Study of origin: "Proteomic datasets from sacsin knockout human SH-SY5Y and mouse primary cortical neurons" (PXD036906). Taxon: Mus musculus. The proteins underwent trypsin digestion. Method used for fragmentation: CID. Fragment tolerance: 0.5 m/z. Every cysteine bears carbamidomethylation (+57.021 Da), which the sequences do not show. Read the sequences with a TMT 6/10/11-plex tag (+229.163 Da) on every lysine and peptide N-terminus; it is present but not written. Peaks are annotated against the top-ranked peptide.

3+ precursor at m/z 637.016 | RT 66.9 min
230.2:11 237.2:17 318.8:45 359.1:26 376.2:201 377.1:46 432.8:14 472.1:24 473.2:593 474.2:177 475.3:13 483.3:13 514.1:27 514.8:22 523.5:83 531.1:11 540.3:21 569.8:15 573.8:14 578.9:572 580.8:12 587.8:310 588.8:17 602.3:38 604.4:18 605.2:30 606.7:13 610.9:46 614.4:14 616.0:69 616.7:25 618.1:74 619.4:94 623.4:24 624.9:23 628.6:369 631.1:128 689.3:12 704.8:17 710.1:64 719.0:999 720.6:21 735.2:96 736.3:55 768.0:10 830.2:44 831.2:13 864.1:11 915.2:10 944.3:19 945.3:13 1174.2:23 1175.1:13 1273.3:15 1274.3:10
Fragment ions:
376.2 → y1 +K
473.2 → y2 +P
318.8 → y3++ +Y
735.2 → y4 +V
540.3 → y7++ +NTE
830.2 → b6
523.5 → b8++ +NT
587.8 → b9++ +E
719.0 → b11++ +VY
618.1 → y3-H2O
619.4 → y3-NH3
514.1 → b8-H2O++
578.9 → b9-H2O++
628.6 → b10-H2O++
602.3 → a4
377.1 → y1 13C
474.2 → y2 13C
736.3 → y4 13C
831.2 → b6 13C
Leading candidate: EPSSTVNTEVYPK
Certainty: 0.99
PTMs: only the fixed ones
Elemental formula: C79[13C]8H139N17[15N]2O28
Share of listed intensity explained: 82%
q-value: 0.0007
Organism: Mus musculus
Order not shown by the fragments: E1-V6, N7-T8